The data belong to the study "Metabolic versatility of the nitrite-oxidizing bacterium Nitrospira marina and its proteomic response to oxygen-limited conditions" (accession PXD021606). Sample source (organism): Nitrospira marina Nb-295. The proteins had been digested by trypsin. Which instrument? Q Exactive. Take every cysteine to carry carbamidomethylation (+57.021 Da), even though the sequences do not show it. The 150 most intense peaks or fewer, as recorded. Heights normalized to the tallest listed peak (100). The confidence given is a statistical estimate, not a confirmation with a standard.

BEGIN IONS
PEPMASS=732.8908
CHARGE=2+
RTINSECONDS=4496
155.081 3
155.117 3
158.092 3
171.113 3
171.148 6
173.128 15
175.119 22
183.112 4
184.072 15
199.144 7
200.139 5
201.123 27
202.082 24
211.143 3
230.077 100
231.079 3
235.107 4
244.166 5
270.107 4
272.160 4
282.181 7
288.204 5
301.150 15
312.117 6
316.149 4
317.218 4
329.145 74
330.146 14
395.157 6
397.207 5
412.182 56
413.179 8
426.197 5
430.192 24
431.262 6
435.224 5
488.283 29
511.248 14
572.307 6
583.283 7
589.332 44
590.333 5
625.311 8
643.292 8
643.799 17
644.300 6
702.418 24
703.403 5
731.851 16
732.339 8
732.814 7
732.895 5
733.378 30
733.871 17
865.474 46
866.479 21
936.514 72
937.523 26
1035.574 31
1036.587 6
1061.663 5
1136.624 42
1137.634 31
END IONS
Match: NDVTVAYITGNGLK
Confidence: 99%
PTMs: none | Chemical formula: C64H105N17O22 | Calculated monoisotopic mass: 1463.7620 Da | Error: +3.4 ppm | Matched intensity: 76% | Cleavages seen: 10 of 13 | Protein: Threonine synthase (thrC, A0ABN7L5L0) | Position in protein: 367-380 | Precursor neutral mass: 1463.767 Da | Residues whose order the peaks leave open: N1-D2, G12-K14
Fragment assignments: internal VA at 171.11; internal VT-CO at 173.13; internal VT-H2O at 183.11; internal VT at 201.12; a2 at 202.08; b2 at 230.08; b2 isotope at 231.08; internal AY at 235.11; internal TVA at 272.16; a3 at 301.15; b3-NH3 at 312.12; internal DVT at 316.15; y3 at 317.22; b3 at 329.15; b3 isotope at 330.15; b4-H2O at 412.18; b4 at 430.19; y4 at 431.26; internal TVAY at 435.22; y5 at 488.28; b5-H2O at 511.25; y6-NH3 at 572.31; y6 at 589.33; y6 isotope at 590.33; y7 at 702.42; y8 at 865.47; y8 isotope at 866.48; y9 at 936.51; y9 isotope at 937.52; y10 at 1035.57; y10 isotope at 1036.59; y11 at 1136.62; y11 isotope at 1137.63